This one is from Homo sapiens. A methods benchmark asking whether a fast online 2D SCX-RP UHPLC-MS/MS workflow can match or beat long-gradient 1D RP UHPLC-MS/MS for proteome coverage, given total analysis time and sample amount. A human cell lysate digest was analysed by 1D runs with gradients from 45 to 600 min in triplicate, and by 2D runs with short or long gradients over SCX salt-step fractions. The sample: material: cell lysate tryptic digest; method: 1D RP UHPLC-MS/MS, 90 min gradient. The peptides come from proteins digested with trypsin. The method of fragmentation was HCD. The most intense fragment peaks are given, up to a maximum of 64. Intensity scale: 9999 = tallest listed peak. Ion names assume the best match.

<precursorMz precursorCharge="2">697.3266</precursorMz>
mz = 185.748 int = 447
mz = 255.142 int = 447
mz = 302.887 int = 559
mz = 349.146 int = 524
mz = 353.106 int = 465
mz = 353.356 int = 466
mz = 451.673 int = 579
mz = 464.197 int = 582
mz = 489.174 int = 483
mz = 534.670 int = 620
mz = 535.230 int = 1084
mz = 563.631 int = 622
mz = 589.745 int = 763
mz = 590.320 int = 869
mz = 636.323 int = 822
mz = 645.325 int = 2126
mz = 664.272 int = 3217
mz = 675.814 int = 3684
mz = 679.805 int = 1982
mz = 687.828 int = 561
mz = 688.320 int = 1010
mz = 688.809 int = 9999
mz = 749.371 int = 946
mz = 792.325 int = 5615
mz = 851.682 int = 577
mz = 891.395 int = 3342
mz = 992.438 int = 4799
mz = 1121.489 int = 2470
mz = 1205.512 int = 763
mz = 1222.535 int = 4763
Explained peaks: 464.197 [y3], 535.230 [y4], 664.272 [y5], 792.325 [y6], 891.395 [y7], 992.438 [y8], 1121.489 [y9], 1222.535 [y10], 1205.512 [y10-17], 255.142 [b2-18], 688.320 [parent-18^2], 688.809 [parent-17^2], 489.174 [int(QEAC[+57.0215])]
Top candidate: [+43.0058]-KTETVQEAC[+57.0215]ER - 99%
Chemical formula: C54H92N18O23S
Theoretical neutral mass: 1392.6303 Da
Matched intensity: 70%
Protein match: DNA fragmentation factor subunit alpha (DFFA, O00273)
Measured neutral mass: 1392.639 Da